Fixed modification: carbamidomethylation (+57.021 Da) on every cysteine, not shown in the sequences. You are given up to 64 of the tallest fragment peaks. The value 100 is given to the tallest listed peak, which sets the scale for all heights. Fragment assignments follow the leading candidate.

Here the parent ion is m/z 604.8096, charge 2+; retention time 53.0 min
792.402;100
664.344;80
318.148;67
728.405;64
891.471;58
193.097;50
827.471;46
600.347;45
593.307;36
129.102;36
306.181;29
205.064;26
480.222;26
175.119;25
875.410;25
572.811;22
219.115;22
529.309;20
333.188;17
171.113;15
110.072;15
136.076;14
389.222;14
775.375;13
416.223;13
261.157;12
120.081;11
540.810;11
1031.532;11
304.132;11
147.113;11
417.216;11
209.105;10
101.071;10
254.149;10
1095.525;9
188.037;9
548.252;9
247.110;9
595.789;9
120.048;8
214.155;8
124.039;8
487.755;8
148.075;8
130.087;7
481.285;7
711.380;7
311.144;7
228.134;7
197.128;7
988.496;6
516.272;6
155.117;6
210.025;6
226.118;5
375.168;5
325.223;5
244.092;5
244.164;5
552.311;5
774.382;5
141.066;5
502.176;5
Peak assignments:
* 792.402 = y7
* 664.344 = y6
* 318.148 = b3
* 728.405 = y7-CH4SO
* 891.471 = y8
* 827.471 = y8-CH4SO
* 600.347 = y6-CH4SO
* 593.307 = y5
* 480.222 = y4
* 175.119 = y1
* 572.811 = parent-CH4SO++
* 529.309 = y5-CH4SO
* 333.188 = y3
* 171.113 = b2
* 389.222 = a4
* 775.375 = y7-NH3
* 416.223 = y4-CH4SO
* 1031.532 = y10-CH4SO
* 304.132 = internal-GM(+15.99)V
* 417.216 = b4
* 101.071 = imm(Q)
* 254.149 = b3-CH4SO
* 1095.525 = y10
* 711.380 = b7-H2O
* 375.168 = internal-M(+15.99)VQ
* 552.311 = b6-CH4SO
Interpretation: LGM(+15.99)VQAIM(+15.99)SAR (high)
Molecular formula: C49H89N15O16S2 | Monoisotopic mass: 1207.6053 Da | Error: -0.6 ppm | From protein: Laminin subunit beta-2 (Lamb2, Q61292) | Order not shown by the fragments: S9-A10

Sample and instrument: The sample is from Mus musculus. Sample details: genotype: wild type; material: lung; extract: integral membrane fraction (carbonate-extracted); time: adult. Peptides were generated by digestion with trypsin.